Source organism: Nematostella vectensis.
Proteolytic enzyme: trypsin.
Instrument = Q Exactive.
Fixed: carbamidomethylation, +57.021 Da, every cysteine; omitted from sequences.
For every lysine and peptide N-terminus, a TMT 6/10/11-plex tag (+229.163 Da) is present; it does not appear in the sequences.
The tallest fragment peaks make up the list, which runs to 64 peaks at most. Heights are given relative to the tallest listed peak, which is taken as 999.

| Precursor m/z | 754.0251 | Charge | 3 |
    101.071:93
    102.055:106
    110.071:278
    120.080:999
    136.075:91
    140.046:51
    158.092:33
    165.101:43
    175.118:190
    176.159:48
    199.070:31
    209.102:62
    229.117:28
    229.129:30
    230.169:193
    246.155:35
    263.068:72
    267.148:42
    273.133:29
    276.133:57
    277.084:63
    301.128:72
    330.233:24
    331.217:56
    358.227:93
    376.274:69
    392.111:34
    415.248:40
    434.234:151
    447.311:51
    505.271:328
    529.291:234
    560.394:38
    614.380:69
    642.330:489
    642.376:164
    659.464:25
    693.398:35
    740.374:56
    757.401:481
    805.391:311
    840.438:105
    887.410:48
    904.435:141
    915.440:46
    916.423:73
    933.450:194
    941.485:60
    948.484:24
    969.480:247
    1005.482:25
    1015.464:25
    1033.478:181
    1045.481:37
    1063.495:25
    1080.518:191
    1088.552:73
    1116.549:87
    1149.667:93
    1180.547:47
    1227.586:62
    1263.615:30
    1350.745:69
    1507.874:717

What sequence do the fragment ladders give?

The precursor is at m/z 754.0251, its charge is 3+, and its neutral mass is 2259.053 Da.

y ions, from the C-terminus, starting at water plus a proton (19.018):
y1 175.118: +156.100 = R
y2 246.155: +71.037 = A
y4 434.234: +188.079 = a gap that could be G + M, or S + T
y5 505.271: +71.037 = A
y6 642.330: +137.059 = H
y7 805.391: +163.061 = Y
y8 933.450: +128.059 = Q
y9 1080.518: +147.068 = F
y10 1227.586: +147.068 = F
Mass difference, last y ion to MH+: 1032.47 = a gap of unknown composition

For the b series, read from the N-terminus and start from a proton (1.007):
b1 358.227: +357.220 = Q with the terminal +229.16
b2 415.248: +57.021 = G
b3 529.291: +114.043 = N
b4 642.376: +113.085 = L/I
b5 757.401: +115.025 = D
b6 904.435: +147.034 = M(+15.99)
b7 1033.478: +129.043 = E
b8 1180.547: +147.069 = F

Result: QGNLDM(+15.99)EFFQYHA<188.079>AR, incomplete where a mass is shown. Mass does not tell L from I, so L stands for either.

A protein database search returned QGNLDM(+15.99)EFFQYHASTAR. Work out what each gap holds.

ST weighs 188.080, for the gap of 188.079.
Peptide mass: 2259.058 Da (calculated).

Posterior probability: 99%
Peak identities: 101.071 [imm(Q)], 102.055 [imm(E)], 110.071 [imm(H)], 120.080 [imm(F)], 136.075 [imm(Y)], 158.092 [y1-NH3], 165.101 [y3-H2O 2+], 175.118 [y1], 209.102 [HA internal], 229.117 [LD internal], 229.129 [y2-NH3], 230.169 [whole tag], 246.155 [y2], 263.068 [DM(+15.99) internal], 273.133 [YH-CO internal], 276.133 [FQ internal], 277.084 [M(+15.99)E internal], 301.128 [YH internal], 330.233 [a1], 358.227 [b1], 392.111 [DM(+15.99)E internal], 415.248 [b2], 434.234 [y4], 505.271 [y5], 529.291 [b3], 614.380 [a4], 642.330 [y6], 642.376 [b4], 740.374 [b5-NH3], 757.401 [b5], 805.391 [y7], 840.438 [b6-CH4SO], 887.410 [b6-NH3], 904.435 [b6], 915.440 [y8-H2O], 916.423 [y8-NH3], 933.450 [y8], 969.480 [b7-CH4SO], 1005.482 [a7], 1015.464 [b7-H2O], 1033.478 [b7], 1063.495 [y9-NH3], 1080.518 [y9], 1116.549 [b8-CH4SO], 1180.547 [b8], 1227.586 [y10], 1263.615 [b9-CH4SO]